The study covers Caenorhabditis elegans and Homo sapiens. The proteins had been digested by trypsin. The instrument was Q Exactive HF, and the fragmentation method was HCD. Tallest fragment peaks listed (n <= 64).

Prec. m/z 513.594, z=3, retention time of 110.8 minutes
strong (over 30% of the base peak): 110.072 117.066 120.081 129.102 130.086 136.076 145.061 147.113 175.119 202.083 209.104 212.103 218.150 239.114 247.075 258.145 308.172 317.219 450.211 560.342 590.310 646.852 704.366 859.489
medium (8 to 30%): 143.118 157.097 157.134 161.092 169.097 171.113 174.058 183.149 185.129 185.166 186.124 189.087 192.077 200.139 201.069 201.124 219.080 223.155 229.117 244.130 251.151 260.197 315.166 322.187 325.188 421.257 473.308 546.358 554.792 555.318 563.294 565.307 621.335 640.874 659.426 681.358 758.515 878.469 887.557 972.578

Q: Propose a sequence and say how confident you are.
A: MDLAGRDVTEYLR (99%)

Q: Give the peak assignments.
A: 175.119 [y1]; 681.358 [y5]; 554.792 [y9++]; 590.310 [y10++]; 646.852 [y11++]; 704.366 [y12++]; 247.075 [b2]; 219.080 [a2]; 136.076 [immonium Y]

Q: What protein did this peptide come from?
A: Actin (arp-1, Q9NA98, Caenorhabditis elegans), residues 182 to 194.